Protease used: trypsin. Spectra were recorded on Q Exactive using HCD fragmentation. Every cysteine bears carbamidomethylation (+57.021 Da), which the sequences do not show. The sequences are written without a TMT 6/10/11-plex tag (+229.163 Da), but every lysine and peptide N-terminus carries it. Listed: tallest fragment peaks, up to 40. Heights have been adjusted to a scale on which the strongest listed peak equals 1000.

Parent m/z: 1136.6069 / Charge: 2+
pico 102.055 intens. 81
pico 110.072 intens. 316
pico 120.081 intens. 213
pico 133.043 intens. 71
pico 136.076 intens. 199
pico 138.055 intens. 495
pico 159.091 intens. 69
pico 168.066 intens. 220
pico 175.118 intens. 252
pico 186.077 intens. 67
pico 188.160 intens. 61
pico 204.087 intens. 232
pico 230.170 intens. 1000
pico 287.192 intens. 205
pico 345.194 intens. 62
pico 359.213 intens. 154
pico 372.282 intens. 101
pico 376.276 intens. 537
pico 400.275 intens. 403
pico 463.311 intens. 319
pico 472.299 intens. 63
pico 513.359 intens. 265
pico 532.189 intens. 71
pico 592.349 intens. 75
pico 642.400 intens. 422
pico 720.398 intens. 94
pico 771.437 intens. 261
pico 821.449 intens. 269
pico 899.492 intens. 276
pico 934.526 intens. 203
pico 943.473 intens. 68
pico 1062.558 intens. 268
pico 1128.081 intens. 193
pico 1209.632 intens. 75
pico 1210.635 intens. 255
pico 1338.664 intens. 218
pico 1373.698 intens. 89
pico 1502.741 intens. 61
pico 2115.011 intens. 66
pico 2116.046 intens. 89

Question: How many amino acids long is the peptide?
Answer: 15 residues long.

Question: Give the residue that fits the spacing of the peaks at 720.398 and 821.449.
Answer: gap=101.051; residue=threonine (T); residue mass=101.048

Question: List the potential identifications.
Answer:
* GLLEEQYFELTQESK 0.99

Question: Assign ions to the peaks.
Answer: imm(E) = 102.055; imm(F) = 120.081; imm(Y) = 136.076; whole tag = 230.170; b_1 = 287.192; a_2 = 372.282; y_1 = 376.276; b_2 = 400.275; y_2 = 463.311; b_3 = 513.359; y_3 = 592.349; b_4 = 642.400; y_4 = 720.398; b_5 = 771.437; y_5 = 821.449; b_6 = 899.492; y_6 = 934.526; b_7 = 1062.558; prec-NH3^2 = 1128.081; b_8 = 1209.632; y_8 = 1210.635; b_9 = 1338.664; y_9 = 1373.698

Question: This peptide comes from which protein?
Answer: Rho-associated protein kinase 1 (ROCK1, Q13464), residues 907 to 921.

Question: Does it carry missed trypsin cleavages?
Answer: None present.